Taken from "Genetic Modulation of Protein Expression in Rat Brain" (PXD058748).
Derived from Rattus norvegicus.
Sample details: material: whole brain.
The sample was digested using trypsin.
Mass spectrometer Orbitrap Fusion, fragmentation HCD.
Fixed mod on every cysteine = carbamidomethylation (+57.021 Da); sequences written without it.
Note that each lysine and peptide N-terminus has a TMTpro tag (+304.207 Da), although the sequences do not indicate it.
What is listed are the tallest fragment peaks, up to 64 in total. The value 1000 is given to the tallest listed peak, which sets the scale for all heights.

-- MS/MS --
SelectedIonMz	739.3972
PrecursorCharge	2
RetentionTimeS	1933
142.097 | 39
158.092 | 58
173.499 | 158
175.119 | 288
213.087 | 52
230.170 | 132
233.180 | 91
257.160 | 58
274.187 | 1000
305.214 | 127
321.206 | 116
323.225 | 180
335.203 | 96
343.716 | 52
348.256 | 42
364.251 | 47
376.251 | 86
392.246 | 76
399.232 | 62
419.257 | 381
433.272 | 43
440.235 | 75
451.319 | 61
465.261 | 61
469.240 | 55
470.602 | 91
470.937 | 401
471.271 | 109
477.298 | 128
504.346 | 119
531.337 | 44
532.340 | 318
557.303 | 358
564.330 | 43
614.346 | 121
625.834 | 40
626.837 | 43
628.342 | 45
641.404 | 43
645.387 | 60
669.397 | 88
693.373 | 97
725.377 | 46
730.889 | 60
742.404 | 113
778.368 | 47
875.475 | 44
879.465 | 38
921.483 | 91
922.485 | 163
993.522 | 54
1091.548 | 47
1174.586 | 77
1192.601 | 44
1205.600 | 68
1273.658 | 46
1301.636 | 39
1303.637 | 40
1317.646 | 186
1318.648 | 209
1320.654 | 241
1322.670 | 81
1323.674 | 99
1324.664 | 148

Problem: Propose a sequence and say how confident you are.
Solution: STAEIDAPDVR [very likely, 90%]

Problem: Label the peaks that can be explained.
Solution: y1-NH3 158.09; y1 175.12; y2-NH3 257.16; y2 274.19; cleaved tag 305.21; a1 364.25; b1 392.25; y4-NH3 469.24; y5 557.30; b3 564.33; b4 693.37; b6 921.48

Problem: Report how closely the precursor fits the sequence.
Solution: The expected m/z is 739.3945, making the error +3.6 ppm.

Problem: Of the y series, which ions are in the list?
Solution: y1, y2 and y5.

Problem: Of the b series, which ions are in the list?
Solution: b1, b3, b4 and b6.